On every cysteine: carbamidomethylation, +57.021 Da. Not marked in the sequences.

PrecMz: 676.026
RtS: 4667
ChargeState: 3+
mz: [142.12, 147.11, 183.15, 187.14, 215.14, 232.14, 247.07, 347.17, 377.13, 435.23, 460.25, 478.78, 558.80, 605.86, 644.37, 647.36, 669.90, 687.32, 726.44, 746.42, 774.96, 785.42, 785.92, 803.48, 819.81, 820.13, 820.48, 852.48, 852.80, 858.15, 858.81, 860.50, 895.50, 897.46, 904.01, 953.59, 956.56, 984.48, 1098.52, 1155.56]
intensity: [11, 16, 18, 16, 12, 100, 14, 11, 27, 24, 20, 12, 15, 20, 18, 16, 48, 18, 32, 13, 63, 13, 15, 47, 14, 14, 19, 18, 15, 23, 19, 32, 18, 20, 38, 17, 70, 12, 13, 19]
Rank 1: LTNQVM[+15.9949]GIEFVKDQIFK
Confidence: 60%
Close rivals: none in contention
What each peak is:
ion	m/z
y1	147.11
y13(2+)	785.42
b2	215.14
y7-NH3	860.50
y15-H2O(2+)	897.46
b9-H2O	984.48
a2	187.14
y13(2+)+i	785.92

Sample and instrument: Sampled organism(s): Nasonia vitripennis. Peptides were generated by digestion with trypsin. Spectra were acquired on Q Exactive HF.